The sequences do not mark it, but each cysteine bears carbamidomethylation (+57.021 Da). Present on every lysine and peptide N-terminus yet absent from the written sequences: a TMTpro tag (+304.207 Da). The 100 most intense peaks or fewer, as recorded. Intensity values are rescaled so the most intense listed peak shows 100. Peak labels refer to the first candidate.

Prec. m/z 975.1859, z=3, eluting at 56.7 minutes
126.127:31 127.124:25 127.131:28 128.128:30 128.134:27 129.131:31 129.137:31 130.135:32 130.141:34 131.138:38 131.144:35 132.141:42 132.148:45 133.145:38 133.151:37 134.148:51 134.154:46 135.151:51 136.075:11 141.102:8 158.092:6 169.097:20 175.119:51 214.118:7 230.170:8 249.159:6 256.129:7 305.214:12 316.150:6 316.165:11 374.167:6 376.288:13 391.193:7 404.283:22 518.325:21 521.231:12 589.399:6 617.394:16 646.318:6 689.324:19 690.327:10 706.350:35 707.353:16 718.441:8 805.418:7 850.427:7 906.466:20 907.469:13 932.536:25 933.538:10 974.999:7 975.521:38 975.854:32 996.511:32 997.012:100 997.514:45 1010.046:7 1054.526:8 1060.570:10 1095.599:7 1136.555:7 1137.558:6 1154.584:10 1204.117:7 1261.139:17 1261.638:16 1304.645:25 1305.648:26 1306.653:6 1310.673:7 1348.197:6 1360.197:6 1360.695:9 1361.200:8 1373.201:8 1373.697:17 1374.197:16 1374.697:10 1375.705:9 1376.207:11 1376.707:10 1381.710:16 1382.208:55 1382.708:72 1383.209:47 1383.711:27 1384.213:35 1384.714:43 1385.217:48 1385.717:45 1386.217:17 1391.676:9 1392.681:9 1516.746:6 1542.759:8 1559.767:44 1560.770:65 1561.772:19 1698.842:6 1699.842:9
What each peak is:
| m/z | ion |
|---|---|
| 126.127 | reporter ion |
| 127.124 | reporter ion |
| 127.131 | reporter ion |
| 128.128 | reporter ion |
| 128.134 | reporter ion |
| 129.131 | reporter ion |
| 129.137 | reporter ion |
| 130.135 | reporter ion |
| 130.141 | reporter ion |
| 131.138 | reporter ion |
| 131.144 | reporter ion |
| 132.141 | reporter ion |
| 132.148 | reporter ion |
| 133.145 | reporter ion |
| 133.151 | reporter ion |
| 134.148 | reporter ion |
| 134.154 | reporter ion |
| 135.151 | reporter ion |
| 136.075 | imm(Y) |
| 141.102 | int. PA-CO |
| 158.092 | y1-NH3+ |
| 169.097 | int. PA |
| 175.119 | y1+ |
| 214.118 | int. NV |
| 256.129 | int. PAS |
| 305.214 | whole tag |
| 316.150 | int. TVD |
| 316.165 | int. PAF |
| 374.167 | y3-NH3+ |
| 376.288 | a1+ |
| 391.193 | y3+ |
| 404.283 | b1+ |
| 518.325 | b2+ |
| 521.231 | y4-NH3+ |
| 589.399 | a3+ |
| 617.394 | b3+ |
| 689.324 | y6-NH3+ |
| 690.327 | y6-NH3+ M+1 |
| 706.350 | y6+ |
| 707.353 | y6+ M+1 |
| 718.441 | b4+ |
| 805.418 | y7+ |
| 906.466 | y8+ |
| 907.469 | y8+ M+1 |
| 932.536 | b6+ |
| 933.538 | b6+ M+1 |
| 996.511 | y18++ |
| 1095.599 | b7+ |
| 1136.555 | y10+ |
| 1137.558 | y10+ M+1 |
| 1304.645 | y12+ |
| 1305.648 | y12+ M+1 |
| 1306.653 | y12+ M+2 |
| 1391.676 | y13+ |
| 1392.681 | y13+ M+1 |
| 1559.767 | y15+ |
| 1560.770 | y15+ M+1 |
| 1561.772 | y15+ M+2 |
| 1698.842 | y16-NH3+ |
| 1699.842 | y16-NH3+ M+1 |
Best match: VNVTVDYIRPASPATETVPAFSER - 99%
PTMs: only the fixed ones
Formula: C124[13C]7H208N32[15N]2O41
Theoretical neutral mass: 2922.5412 Da
Bonds covered: 15 of 23
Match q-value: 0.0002
Taxon: Homo sapiens
Precursor neutral mass: 2922.536 Da
Order taken from the database: V5-D6, I8-R9, P10-A11, P13-A14, T15-E16, P19-F21, S22-E23

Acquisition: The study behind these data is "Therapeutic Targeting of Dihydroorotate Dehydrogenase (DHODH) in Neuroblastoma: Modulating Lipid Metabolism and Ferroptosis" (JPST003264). The biological material was derived from Homo sapiens. Recorded for this sample: strain: SK-N-BE(2)C; material: cells; medium: DMEM with 10% fetal bovine serum; mixed conditions: Regorafenib vs DMSO vehicle, DHODH shRNA knockdown vs LacZ control; fraction: fraction 7. Cleavage enzyme: trypsin. The spectra come from Orbitrap Fusion Lumos, and fragmentation was by HCD.